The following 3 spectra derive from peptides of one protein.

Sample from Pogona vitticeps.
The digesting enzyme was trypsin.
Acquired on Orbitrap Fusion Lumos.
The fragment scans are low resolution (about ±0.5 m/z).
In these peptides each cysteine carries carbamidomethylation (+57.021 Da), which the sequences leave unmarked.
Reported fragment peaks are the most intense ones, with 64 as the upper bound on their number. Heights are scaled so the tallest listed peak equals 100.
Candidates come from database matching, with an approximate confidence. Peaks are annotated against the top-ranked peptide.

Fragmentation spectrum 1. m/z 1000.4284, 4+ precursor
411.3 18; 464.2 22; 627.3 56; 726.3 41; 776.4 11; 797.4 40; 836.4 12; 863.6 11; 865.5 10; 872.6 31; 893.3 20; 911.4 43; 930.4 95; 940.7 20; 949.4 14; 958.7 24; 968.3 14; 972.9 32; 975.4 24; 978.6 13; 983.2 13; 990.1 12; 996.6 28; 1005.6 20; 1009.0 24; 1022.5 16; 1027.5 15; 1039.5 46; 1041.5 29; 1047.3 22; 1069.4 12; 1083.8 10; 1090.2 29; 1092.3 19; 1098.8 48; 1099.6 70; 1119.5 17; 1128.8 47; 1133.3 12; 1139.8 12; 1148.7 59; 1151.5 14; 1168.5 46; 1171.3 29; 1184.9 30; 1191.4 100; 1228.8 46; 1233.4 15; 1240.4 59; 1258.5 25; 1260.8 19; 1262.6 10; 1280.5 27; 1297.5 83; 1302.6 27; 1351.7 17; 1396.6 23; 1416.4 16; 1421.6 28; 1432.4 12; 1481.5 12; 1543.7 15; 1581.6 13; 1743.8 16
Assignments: b3 at 411.3, y3 at 464.2, y4 at 627.3, y5 at 726.3, y6 at 797.4, y7 at 911.4, b15 2+ at 949.4, y8-NH3 at 1022.5, b8 at 1027.5, y8 at 1039.5, b17 2+ at 1041.5, b18 2+ at 1098.8, b19 2+ at 1148.7, y9-NH3 at 1151.5, y9 at 1168.5, b20 2+ at 1228.8, b10-H2O at 1240.4, b10 at 1258.5, y10-NH3 or y21-H2O 2+ at 1280.5, y10 at 1297.5, b22 2+ at 1351.7, y11 at 1396.6, b23 2+ at 1416.4, b11 at 1421.6, y12 at 1543.7, b12 at 1581.6
First choice: SWHPEEFNCAYCKTSLADVCFVEEQNAVYCER
Confidence in the match: high, 99%

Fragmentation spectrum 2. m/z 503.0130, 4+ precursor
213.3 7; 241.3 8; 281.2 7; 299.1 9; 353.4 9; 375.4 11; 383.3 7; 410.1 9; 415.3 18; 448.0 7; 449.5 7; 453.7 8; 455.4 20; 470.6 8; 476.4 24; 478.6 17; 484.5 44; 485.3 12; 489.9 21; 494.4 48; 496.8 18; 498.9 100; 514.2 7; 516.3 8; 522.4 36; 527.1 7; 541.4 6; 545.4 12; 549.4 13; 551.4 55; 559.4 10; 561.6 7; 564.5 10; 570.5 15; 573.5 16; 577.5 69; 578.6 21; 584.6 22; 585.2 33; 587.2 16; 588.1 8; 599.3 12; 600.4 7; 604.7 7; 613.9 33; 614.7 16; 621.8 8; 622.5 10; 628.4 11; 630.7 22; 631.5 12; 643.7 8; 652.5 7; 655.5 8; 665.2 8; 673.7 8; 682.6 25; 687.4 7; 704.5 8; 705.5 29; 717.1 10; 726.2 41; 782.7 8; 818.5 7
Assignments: b2-NH3 at 241.3, y6 2+ at 353.4, y3 at 375.4, y4 at 476.4, y13 3+ at 484.5, parent-H2O 4+ at 498.9, y14 3+ at 522.4, y9 2+ at 527.1, b5-H2O at 541.4, y15 3+ at 551.4, b5 at 559.4, y10 2+ at 570.5, y5 at 577.5, y5 iso1 at 578.6, y11 2+ at 613.9, y12 2+ at 682.6, y6 at 705.5, b13 2+ or y13-H2O 2+ at 717.1, y13 2+ at 726.2, y14 2+ at 782.7
First choice: QETSISHSSSFLKTTSIR
Confidence in the match: high, 99%

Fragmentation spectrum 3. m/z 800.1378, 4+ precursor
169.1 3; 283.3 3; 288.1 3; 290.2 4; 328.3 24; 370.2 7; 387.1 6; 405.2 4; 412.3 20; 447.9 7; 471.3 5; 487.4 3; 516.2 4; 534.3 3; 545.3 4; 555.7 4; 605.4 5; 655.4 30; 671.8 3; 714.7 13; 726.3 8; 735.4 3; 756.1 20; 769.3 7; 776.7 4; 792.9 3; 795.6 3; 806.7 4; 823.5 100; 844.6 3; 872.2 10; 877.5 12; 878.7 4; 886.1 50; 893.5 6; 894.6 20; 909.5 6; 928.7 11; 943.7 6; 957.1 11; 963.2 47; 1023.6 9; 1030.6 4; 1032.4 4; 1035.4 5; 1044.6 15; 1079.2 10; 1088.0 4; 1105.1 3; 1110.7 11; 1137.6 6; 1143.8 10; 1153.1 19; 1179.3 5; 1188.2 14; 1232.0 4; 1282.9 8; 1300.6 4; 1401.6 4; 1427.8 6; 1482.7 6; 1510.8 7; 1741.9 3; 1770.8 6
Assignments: y6 2+ at 328.3, b4 at 370.2, y8 2+ at 412.3, y9 2+ at 447.9, b5 at 471.3, y4 at 487.4, y6 at 655.4, b14 2+ at 671.8, y14 2+ at 714.7, y7 at 726.3, b7 at 735.4, b16 2+ at 756.1, y8 at 823.5, y16 2+ at 844.6, y9-NH3 or b18-NH3 2+ at 877.5, b18 2+ at 886.1, b9 at 893.5, y9 at 894.6, y18 2+ at 928.7, y19 2+ at 957.1, b20 2+ at 963.2, y10 at 1023.6, b21 2+ or b11-NH3 at 1044.6, b22-H2O 2+ at 1079.2, b22 2+ at 1088.0, y11 at 1110.7, b24 2+ at 1188.2, y25 2+ at 1232.0, y26 2+ at 1282.9, y14 at 1427.8, b16 at 1510.8, y17-NH3 at 1741.9, b18 at 1770.8
First choice: SPGQTYTSAPASHGPAPYPGYSEAPAPASKPR
Confidence in the match: high, 99%

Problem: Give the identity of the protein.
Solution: LIM domain-binding protein 3 isoform X1 (LDB3, A0A6J0ULN4).

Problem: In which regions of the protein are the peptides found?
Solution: QETSISHSSSFLKTTSIR (148-165), SPGQTYTSAPASHGPAPYPGYSEAPAPASKPR (467-498), SWHPEEFNCAYCKTSLADVCFVEEQNAVYCER (637-668).

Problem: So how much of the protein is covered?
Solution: The sequence coverage is 82 of 795 residues, equal to 10%.